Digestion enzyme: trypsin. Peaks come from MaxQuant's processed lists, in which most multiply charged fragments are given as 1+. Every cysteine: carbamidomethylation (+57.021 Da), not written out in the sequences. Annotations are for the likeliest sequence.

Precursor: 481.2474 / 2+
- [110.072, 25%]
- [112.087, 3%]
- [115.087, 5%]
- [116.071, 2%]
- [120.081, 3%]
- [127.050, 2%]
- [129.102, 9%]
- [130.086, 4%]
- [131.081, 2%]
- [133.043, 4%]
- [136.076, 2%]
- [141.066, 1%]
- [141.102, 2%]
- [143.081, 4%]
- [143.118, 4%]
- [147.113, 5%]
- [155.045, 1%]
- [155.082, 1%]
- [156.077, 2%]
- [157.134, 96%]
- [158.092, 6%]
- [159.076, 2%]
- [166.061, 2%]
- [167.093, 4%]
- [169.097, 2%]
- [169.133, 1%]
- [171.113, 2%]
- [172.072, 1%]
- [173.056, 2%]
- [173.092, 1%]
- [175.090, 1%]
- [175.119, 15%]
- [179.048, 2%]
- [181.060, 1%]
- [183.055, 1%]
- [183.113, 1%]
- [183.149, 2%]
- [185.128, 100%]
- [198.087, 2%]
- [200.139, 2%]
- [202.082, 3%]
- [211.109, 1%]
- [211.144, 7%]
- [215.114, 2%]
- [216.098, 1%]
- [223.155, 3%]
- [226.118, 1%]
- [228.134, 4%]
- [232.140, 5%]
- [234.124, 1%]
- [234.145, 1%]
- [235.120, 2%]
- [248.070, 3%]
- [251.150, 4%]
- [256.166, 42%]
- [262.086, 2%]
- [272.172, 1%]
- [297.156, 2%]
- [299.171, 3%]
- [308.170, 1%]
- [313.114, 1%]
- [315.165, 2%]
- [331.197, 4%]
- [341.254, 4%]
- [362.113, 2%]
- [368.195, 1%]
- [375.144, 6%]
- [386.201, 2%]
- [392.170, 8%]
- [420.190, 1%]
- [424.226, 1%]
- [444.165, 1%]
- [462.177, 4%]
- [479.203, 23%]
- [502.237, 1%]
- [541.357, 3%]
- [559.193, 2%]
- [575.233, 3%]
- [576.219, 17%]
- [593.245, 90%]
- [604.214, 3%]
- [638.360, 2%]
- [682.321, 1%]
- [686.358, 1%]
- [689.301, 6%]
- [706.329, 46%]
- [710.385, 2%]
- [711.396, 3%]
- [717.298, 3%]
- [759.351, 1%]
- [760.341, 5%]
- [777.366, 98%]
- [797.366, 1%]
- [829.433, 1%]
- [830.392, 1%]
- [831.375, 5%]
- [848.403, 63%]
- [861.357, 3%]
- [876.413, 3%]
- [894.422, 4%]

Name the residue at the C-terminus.
That is arginine (R).

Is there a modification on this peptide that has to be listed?
Negative.

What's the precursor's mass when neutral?
The neutral mass is 960.480 Da, from (m/z − 1.00728) × 2.

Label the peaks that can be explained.
- 112.09: immonium R-NH3
- 115.09: internal-AA-CO
- 133.04: immonium C(cam)
- 143.08: internal-AA
- 157.13: a2
- 158.09: y1-NH3
- 175.12: y1
- 185.13: b2
- 200.14: internal-IN-CO
- 202.08: internal-NS
- 215.11: y2-NH3
- 228.13: internal-IN
- 232.14: y2
- 248.07: internal-SC
- 256.17: b3
- 297.16: internal-INS-H2O
- 299.17: internal-AIN
- 315.17: internal-INS
- 362.11: internal-NSC
- 375.14: y3-NH3
- 386.20: internal-AINS
- 392.17: y3
- 462.18: y4-NH3
- 479.20: y4
- 575.23: y5-H2O
- 576.22: y5-NH3
- 593.25: y5
- 689.30: y6-NH3
- 706.33: y6
- 759.35: y7-H2O
- 760.34: y7-NH3
- 777.37: y7
- 830.39: y8-H2O
- 831.38: y8-NH3
- 848.40: y8

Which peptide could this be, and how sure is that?
IAAINSCGR, very high, 99%

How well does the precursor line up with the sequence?
Calc. m/z 481.2478, error -0.9 ppm.

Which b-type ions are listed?
b2 and b3.

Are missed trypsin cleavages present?
No, none.